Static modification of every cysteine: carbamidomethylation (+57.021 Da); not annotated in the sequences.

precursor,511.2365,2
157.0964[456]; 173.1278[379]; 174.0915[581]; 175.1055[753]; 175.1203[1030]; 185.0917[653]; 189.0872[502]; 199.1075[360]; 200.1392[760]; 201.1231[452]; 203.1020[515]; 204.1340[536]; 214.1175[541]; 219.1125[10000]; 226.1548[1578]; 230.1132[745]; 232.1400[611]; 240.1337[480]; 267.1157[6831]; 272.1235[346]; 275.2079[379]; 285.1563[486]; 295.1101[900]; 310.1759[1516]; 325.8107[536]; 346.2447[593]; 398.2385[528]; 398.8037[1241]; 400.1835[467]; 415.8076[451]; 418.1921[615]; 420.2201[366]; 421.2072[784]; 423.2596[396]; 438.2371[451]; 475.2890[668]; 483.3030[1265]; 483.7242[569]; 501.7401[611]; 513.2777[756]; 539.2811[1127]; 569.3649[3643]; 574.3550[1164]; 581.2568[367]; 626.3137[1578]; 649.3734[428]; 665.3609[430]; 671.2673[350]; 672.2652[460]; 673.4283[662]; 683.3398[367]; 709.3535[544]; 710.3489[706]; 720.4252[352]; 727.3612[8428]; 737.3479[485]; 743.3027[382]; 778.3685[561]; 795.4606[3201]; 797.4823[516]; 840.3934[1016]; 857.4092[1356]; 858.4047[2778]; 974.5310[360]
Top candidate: YMTSTQYK [0.99]
Modified residues: none | Monoisotopic mass: 1020.4586 Da | Precursor mass error: -0.2 ppm | Intensity explained: 36% | Backbone bonds with an ion: 6 of 7 | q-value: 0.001 | Observed mass: 1020.458 Da
Assigned peaks: 267.1157: a2, 295.1101: b2, 310.1759: y2, 418.1921: int. TSTQ, 421.2072: y3-NH3, 438.2371: y3, 539.2811: y4, 626.3137: y5, 709.3535: y6-H2O, 727.3612: y6, 840.3934: y7-H2O, 858.4047: y7

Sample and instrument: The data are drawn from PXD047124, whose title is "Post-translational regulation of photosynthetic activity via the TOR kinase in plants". The sample was taken from Nicotiana benthamiana. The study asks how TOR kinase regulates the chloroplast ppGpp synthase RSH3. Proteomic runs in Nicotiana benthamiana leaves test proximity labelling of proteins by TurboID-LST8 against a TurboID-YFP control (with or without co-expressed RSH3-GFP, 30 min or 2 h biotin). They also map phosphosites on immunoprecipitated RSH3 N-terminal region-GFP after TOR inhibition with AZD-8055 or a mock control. The sample: material: leaf; treatment: AZD-8055 (TOR inhibitor); dose: 10 µM. The proteins were cleaved with trypsin. Tandem mass spectra were obtained on Q Exactive by means of HCD fragmentation.